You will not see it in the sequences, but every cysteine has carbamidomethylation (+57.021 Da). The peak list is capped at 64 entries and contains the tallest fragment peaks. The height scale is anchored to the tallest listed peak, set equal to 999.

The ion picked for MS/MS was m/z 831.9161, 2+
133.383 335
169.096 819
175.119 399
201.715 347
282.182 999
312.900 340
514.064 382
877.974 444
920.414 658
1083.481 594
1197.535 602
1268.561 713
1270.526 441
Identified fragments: y1 at 175.119 | y8 at 920.414 | y9 at 1083.481 | y10 at 1197.535 | y11 at 1268.561 | b3 at 282.182 | int(PA) at 169.096
Putative peptide: IPALANYATANWSDR - 90%
PTMs: none; Molecular formula: C74H111N21O23; Calculated monoisotopic mass: 1661.8162 Da; Precursor error: +0.9 ppm; Intensity explained: 68%; Backbone bonds with an ion: 6 of 14; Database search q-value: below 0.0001; Source protein: Cell wall surface anchor family protein (SP_0463, A0A0H2UNM7); Species: Streptococcus pneumoniae; Measured neutral mass: 1661.818 Da; Residues whose order the peaks leave open: I1-A3, A8-D14

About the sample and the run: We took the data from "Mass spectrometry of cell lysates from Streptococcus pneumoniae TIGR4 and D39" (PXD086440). The study's record names Streptococcus pneumoniae TIGR4 and Streptococcus pneumoniae D39. Enzymatic digestion was performed using trypsin. The instrument was Q Exactive HF.